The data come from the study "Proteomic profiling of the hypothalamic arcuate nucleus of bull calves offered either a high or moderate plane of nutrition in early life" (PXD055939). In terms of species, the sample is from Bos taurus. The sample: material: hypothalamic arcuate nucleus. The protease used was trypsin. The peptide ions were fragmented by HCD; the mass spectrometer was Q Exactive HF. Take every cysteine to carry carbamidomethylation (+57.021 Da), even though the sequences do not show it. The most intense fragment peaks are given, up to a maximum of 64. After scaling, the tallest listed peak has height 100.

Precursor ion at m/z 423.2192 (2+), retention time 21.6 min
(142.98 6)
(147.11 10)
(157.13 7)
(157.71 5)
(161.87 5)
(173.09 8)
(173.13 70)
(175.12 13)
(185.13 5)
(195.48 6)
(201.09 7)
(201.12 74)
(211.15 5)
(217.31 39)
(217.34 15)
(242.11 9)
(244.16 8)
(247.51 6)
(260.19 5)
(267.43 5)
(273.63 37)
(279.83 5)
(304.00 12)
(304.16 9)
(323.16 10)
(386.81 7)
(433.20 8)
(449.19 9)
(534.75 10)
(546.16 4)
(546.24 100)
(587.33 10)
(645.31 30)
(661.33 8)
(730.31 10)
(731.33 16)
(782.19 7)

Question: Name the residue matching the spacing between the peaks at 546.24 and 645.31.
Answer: Gap: 99.07 | Match: valine (V) | Residue mass: 99.07

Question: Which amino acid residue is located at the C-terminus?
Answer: That is arginine (R).

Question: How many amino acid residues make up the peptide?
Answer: The peptide has 8 residues.

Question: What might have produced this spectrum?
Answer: TVVPGCGR
Assignment confidence: high, 95%

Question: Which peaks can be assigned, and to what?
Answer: 175.12 (y1), 449.19 (y4), 546.24 (y5), 273.63 (y5++), 645.31 (y6), 323.16 (y6++), 201.12 (b2), 173.13 (a2)

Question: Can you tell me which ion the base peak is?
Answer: The ion y5 accounts for m/z 546.24: the last 5 residues (PGCGR), charge 1+.

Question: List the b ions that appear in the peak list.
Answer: b2.

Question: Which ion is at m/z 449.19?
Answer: The peak at m/z 449.19 comes from y4, that is, the last 4 residues (GCGR), charge 1+.